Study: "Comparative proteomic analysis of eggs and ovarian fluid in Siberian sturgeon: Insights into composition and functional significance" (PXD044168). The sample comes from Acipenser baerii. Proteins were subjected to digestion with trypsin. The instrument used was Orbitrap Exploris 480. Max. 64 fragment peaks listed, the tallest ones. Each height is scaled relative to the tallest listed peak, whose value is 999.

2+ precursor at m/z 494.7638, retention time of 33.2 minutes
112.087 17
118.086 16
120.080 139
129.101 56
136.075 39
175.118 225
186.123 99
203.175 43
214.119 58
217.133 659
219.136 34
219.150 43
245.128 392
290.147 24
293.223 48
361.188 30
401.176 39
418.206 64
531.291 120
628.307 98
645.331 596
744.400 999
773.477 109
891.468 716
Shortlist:
  PFVNLQDR (99%)
PTMs: none
Intensity explained: 92%
Bonds covered: 7 of 7
Neutral mass: 987.513 Da
Peptide ends: one end was not made by the enzyme
Stretches of unproven order: none
What each peak is: 744.40 = y6, 891.47 = y7, 217.13 = a2, 645.33 = y5, 245.13 = b2, 175.12 = y1, 120.08 = imm(F), 531.29 = y4, 186.12 = int. VN-CO, 628.31 = y5-NH3, 418.21 = y3, 214.12 = int. VN, 401.18 = y3-NH3, 361.19 = int. FVN, 290.15 = y2, 112.09 = imm(R-NH3)